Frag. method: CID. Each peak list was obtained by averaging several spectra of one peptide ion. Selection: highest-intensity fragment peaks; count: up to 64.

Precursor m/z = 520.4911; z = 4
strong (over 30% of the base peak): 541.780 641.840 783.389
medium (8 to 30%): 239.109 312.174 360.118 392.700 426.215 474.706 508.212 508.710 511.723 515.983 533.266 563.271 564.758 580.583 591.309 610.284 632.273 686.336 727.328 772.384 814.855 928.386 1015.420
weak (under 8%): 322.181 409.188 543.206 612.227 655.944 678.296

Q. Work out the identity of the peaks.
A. 426.215 (y3), 928.386 (y7), 1015.420 (y8), 563.271 (y4), 632.273 (y15^3+), 564.758 (y9^2+), 312.174 (y2), 508.710 (y8^2+ isotope), 508.212 (y8^2+), 814.855 (y13^2+), 727.328 (b6), 515.983 (precursor-H2O^4+), 655.944 (y16^3+), 543.206 (internal HEFE), 322.181 (b3), 678.296 (y5), 409.188 (y3-NH3)

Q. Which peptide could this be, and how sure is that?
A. LAHEFESHLSSYDHNHR
Confidence: firm

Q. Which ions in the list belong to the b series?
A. b3 and b6.

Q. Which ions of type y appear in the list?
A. y2, y3, y4, y5, y7, y8, y9, y13, y15 and y16.

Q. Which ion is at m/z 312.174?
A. The signal at m/z 312.174 is annotated y2: the last 2 residues (HR), charge 1+.